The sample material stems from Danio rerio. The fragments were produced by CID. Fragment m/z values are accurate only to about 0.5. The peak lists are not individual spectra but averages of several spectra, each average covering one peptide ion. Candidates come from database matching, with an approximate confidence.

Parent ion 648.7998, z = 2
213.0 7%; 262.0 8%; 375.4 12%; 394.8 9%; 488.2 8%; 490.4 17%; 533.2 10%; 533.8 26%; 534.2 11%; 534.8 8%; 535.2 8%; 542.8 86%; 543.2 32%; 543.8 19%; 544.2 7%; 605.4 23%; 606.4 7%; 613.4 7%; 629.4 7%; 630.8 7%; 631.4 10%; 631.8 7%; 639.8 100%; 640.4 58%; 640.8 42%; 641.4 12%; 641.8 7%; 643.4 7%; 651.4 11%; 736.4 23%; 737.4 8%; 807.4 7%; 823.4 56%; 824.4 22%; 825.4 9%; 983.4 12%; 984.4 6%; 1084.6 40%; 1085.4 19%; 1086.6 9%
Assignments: [(375.4, "y3"), (490.4, "y4"), (605.4, "y5"), (736.4, "y6"), (823.4, "y7"), (983.4, "y8"), (1084.6, "y9"), (542.8, "y9++"), (807.4, "b7"), (533.8, "y9-H2O++"), (639.8, "prec-H2O++"), (606.4, "y5 13C"), (737.4, "y6 13C"), (824.4, "y7 13C"), (984.4, "y8 13C"), (1085.4, "y9 13C")]
Sequence: LVTC(+57.02)SMDDTVR
Assignment confidence: confident, 99%
Modifications: carbamidomethylation on C4
Chemical formula: C51H89N15O20S2
Calculated mass: 1295.5850 Da
Explained intensity: 59%
Bond coverage: 7 of 10
Residues the ladder does not order: L1-V2, T9-R11